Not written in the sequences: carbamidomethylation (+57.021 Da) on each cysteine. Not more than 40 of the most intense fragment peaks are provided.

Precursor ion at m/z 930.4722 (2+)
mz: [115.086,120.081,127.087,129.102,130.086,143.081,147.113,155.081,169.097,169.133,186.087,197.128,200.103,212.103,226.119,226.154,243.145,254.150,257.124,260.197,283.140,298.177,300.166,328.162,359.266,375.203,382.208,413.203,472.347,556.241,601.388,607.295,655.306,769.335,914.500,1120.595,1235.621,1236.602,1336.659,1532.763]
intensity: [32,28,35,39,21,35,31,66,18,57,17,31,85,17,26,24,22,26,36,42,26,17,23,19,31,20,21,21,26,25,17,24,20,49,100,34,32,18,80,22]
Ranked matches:
#1 AAGAGPVTDSTW(ox)EELVLK (0.70)
Measured neutral mass: 1858.930 Da
Annotation:
914.500 → y7-H2O
200.103 → b3
1336.659 → y11
155.081 → GP internal
169.133 → PV-CO internal
260.197 → y2
129.102 → y1-H2O
257.124 → AGAG internal
127.087 → GP-CO internal
143.081 → b2
1120.595 → y9
115.086 → a2
1235.621 → y10
147.113 → y1
359.266 → y3
197.128 → PV internal
472.347 → y4
254.150 → GPV internal
283.140 → GAGP internal
226.119 → AGP internal
300.166 → a5
1532.763 → y13
413.203 → PVTD internal
130.086 → y1-NH3
328.162 → b5
186.087 → GAG internal
298.177 → PVT internal
601.388 → y5

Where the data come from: Source organism: Chlorella vulgaris. Pellets bead-homogenised in TRIS/NaCl/TCEP buffer with CHAPS rinse; acetone precipitation, TCEP reduction, iodoacetamide alkylation, trypsin digestion, C18 stage-tip desalting; nano-LC reversed-phase C18 245 min gradient on Q Exactive, DDA Top10 HCD, label-free. The sample was digested using trypsin. Note that the data were acquired on Q Exactive with HCD fragmentation.